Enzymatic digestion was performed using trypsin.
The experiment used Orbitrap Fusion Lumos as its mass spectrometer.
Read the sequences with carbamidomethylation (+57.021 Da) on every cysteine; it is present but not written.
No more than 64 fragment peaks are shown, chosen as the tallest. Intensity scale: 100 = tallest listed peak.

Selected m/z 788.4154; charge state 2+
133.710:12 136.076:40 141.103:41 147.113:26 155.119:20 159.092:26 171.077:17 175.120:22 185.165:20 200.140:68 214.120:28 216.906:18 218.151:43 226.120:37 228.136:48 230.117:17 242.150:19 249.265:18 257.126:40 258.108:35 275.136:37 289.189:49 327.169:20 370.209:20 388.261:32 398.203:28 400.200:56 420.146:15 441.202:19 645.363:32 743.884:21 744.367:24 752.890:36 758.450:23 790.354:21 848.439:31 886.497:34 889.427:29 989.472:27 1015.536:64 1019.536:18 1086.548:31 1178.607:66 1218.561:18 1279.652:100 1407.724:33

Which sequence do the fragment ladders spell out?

Precursor m/z = 788.4154, charge = 2+, neutral mass = 1574.816 Da.

y series, C-terminal residue first, counted from water plus a proton (19.018):
y1 147.113: +128.095 = K
y2 218.151: +71.038 = A
y3 289.189: +71.038 = A
y4 388.261: +99.072 = V
y6 645.363: +257.102 = possibly A + W, or C(+57.02) + P, or E + Q (order not shown)
y7 758.450: +113.087 = L/I
y8 886.497: +128.047 = Q
y9 1015.536: +129.039 = E
y10 1178.607: +163.071 = Y
y11 1279.652: +101.045 = T
y12 1407.724: +128.072 = Q
What remains between the final y ion and the whole peptide (MH+)? 168.10 = possibly A + P (order not shown)

Together the steps give [168.10 Da]QTYEQL[257.102 Da]VAAK, with each open stretch written as its mass. L stands for leucine or isoleucine, which have the same mass.

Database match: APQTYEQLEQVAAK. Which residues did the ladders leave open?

AP weighs 168.090, for the gap of 168.10.
EQ weighs 257.101, for the gap of 257.102.
Its calculated mass is 1574.794 Da, and the precursor gives 1574.816.

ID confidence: 0.90
Explained peaks: 147.113 = y1 +K, 218.151 = y2 +A, 289.189 = y3 +A, 388.261 = y4 +V, 645.363 = y6 +EQ, 758.450 = y7 +L, 886.497 = y8 +Q, 1015.536 = y9 +E, 1178.607 = y10 +Y, 1279.652 = y11 +T, 1407.724 = y12 +Q, 752.890 = y13 2+ +P, 398.203 = b4, 200.140 = y2-H2O, 743.884 = y13-H2O 2+, 744.367 = y13-NH3 2+, 141.103 = a2, 370.209 = a4, 226.120 = int PQ, 228.136 = int QV, 230.117 = int QT, 242.150 = int QL, 258.108 = int EQ, 327.169 = int PQT, 136.076 = immonium Y